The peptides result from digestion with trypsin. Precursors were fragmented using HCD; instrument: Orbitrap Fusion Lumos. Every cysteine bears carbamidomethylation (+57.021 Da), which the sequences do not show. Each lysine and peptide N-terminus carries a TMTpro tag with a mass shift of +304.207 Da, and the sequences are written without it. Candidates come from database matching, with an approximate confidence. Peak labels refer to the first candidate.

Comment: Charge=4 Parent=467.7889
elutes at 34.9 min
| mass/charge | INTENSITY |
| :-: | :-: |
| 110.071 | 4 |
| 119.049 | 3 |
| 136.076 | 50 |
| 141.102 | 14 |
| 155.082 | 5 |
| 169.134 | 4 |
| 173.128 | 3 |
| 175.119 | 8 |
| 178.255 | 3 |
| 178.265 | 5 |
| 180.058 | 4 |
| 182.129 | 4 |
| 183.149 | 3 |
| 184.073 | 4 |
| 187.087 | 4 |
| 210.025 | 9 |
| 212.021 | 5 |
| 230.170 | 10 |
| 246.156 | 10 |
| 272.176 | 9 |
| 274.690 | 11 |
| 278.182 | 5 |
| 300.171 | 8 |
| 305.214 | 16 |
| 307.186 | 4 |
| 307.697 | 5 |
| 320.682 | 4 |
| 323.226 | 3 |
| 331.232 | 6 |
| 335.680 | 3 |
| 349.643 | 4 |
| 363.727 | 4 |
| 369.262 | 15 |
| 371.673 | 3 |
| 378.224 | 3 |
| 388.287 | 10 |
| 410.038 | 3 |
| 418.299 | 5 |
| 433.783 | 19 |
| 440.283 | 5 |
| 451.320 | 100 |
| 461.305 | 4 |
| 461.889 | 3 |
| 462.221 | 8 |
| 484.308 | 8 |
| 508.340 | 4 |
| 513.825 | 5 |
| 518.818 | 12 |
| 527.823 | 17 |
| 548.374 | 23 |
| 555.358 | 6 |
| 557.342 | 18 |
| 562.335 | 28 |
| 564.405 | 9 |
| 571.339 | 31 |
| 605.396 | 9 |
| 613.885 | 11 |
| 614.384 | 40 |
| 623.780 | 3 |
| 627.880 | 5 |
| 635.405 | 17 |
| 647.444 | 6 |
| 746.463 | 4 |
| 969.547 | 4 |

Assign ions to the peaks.
y1 = 451.320, y2 = 614.384, y2 2+ = 307.697, b1 2+ = 369.262, b2 2+ = 433.783, b3 2+ = 484.308, b4 2+ = 527.823, b5 2+ = 571.339, b6 2+ = 627.880, b4-H2O 2+ = 518.818, b5-H2O 2+ = 562.335, imm. Y = 136.076, cleaved tag = 305.214

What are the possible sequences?
KETSSLYK 0.99

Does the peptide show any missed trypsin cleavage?
The enzyme failed to cut after K1, giving a count of 1.

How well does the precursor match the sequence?
Since the calculated m/z is 467.7882, the error works out to +1.5 ppm.